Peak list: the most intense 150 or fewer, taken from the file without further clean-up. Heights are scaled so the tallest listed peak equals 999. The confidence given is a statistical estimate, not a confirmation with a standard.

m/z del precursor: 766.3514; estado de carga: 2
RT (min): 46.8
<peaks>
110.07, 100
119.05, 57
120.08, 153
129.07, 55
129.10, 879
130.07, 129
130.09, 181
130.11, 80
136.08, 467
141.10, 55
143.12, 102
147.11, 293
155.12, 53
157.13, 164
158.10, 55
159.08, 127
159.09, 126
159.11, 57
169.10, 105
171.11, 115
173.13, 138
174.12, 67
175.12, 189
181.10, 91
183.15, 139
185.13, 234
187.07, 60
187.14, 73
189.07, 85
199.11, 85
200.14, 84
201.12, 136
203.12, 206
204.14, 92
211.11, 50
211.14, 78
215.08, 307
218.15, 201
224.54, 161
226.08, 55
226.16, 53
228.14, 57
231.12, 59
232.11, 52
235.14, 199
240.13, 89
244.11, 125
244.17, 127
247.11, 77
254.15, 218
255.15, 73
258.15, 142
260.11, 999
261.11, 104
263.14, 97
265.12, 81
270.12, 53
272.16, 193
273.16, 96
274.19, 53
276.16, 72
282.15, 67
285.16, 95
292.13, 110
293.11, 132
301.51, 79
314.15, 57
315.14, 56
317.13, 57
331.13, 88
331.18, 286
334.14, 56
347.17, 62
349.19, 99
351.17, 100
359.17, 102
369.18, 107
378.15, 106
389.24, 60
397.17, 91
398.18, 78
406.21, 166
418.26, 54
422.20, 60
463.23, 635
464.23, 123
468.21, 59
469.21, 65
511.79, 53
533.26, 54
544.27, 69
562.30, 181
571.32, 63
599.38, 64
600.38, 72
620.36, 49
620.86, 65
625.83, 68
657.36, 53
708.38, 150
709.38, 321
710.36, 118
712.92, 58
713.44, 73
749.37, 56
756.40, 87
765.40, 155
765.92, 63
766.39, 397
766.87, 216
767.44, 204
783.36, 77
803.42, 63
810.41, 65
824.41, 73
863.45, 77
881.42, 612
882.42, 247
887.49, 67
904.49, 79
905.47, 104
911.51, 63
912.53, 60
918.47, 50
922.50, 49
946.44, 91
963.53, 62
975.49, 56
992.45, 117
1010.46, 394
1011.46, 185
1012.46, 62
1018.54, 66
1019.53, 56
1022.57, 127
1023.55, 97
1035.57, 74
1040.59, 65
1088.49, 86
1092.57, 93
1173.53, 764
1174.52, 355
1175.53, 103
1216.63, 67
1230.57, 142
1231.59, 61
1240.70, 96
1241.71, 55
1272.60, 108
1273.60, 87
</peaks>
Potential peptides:
- AGMVYEGDFVGGMAK	99%
Calculated mass: 1530.6847 Da; Backbone bonds with an ion: 12 of 14; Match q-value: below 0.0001; Measured neutral mass: 1530.688 Da
Explained peaks:
| m/z | ion |
|---|---|
| 120.08 | imm(F) |
| 129.07 | b2 |
| 129.10 | y1-H2O |
| 130.09 | y1-NH3 |
| 130.11 | y1-H2O isotope |
| 136.08 | imm(Y) |
| 147.11 | y1 |
| 200.14 | y2-H2O |
| 201.12 | y2-NH3 |
| 218.15 | y2 |
| 232.11 | a3 |
| 260.11 | b3 |
| 261.11 | b3 isotope |
| 317.13 | internal GGMA |
| 331.18 | y3-H2O |
| 349.19 | y3 |
| 359.17 | b4 |
| 406.21 | y4 |
| 463.23 | y5 |
| 464.23 | y5 isotope |
| 562.30 | y6 |
| 709.38 | y7 |
| 881.42 | y9 |
| 882.42 | y9 isotope |
| 992.45 | y10-H2O |
| 1010.46 | y10 |
| 1011.46 | y10 isotope |
| 1012.46 | y10 2nd isotope |
| 1173.53 | y11 |
| 1174.52 | y11 isotope |
| 1175.53 | y11 2nd isotope |
| 1272.60 | y12 |
| 1273.60 | y12 isotope |

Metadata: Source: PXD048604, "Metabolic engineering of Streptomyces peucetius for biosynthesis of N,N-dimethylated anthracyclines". Sample species: Streptomyces peucetius subsp. caesius. enzyme=trypsin. These are HCD spectra acquired on Q Exactive HF.